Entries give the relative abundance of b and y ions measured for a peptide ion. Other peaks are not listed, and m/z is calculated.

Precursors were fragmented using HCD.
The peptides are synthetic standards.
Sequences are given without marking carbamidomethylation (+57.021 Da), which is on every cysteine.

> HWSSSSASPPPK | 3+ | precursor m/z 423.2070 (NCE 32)
mass=147.11, height=9 "y1" / mass=219.64, height=21 "y4++"
mass=244.17, height=37 "y2" / mass=263.16, height=4 "y5++"
mass=324.15, height=33 "b2" / mass=341.22, height=100 "y3"
mass=411.18, height=8 "b3" / mass=415.68, height=1 "b8++"
mass=438.27, height=79 "y4" / mass=498.21, height=10 "b4"
mass=525.30, height=24 "y5" / mass=585.24, height=7 "b5"
mass=596.34, height=8 "y6" / mass=672.27, height=12 "b6"
mass=683.37, height=5 "y7" / mass=743.31, height=11 "b7"
mass=830.34, height=2 "b8"

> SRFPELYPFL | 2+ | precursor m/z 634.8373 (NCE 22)
mass=132.10, height=9 "y1" / mass=279.17, height=7 "y2"
mass=376.22, height=69 "y3" / mass=447.23, height=5 "b7++"
mass=495.76, height=24 "b8++" / mass=539.29, height=8 "y4"
mass=569.29, height=13 "b9++" / mass=617.30, height=3 "b5"
mass=730.39, height=14 "b6" / mass=893.45, height=100 "b7"
mass=1137.57, height=6 "b9"

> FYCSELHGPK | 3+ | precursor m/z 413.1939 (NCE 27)
mass=147.11, height=5 "y1" / mass=219.63, height=4 "y4++"
mass=244.17, height=8 "y2" / mass=276.17, height=5 "y5++"
mass=301.19, height=33 "y3" / mass=311.14, height=10 "b2"
mass=384.21, height=16 "y7++" / mass=438.25, height=20 "y4"
mass=464.22, height=100 "y8++" / mass=471.17, height=3 "b3"
mass=545.75, height=43 "y9++" / mass=551.33, height=16 "y5"
mass=680.37, height=20 "y6" / mass=767.40, height=56 "y7"
mass=927.44, height=13 "y8"

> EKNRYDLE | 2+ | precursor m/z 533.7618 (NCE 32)
mass=148.06, height=70 "y1" / mass=258.14, height=3 "b2"
mass=261.14, height=45 "y2" / mass=372.19, height=8 "b3"
mass=403.69, height=35 "b6++" / mass=460.24, height=17 "b7++"
mass=469.24, height=28 "y7++" / mass=528.29, height=8 "b4"
mass=691.35, height=9 "b5" / mass=695.34, height=11 "y5"
mass=806.38, height=75 "b6" / mass=809.38, height=100 "y6"
mass=919.46, height=26 "b7" / mass=937.47, height=5 "y7"

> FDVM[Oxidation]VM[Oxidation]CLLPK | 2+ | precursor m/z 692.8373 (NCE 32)
mass=147.11, height=10 "y1" / mass=244.17, height=100 "y2"
mass=263.10, height=42 "b2" / mass=357.25, height=16 "y3"
mass=362.17, height=16 "b3" / mass=470.33, height=3 "y4"
mass=509.21, height=15 "b4" / mass=512.26, height=6 "y8++"
mass=561.79, height=4 "y9++" / mass=608.27, height=5 "b5"
mass=630.36, height=10 "y5" / mass=755.31, height=3 "b6"
mass=777.40, height=26 "y6" / mass=876.47, height=32 "y7"
mass=915.34, height=3 "b7" / mass=1023.50, height=21 "y8"
mass=1028.42, height=3 "b8" / mass=1122.57, height=7 "y9"
mass=1141.51, height=1 "b9" / mass=1237.60, height=4 "y10"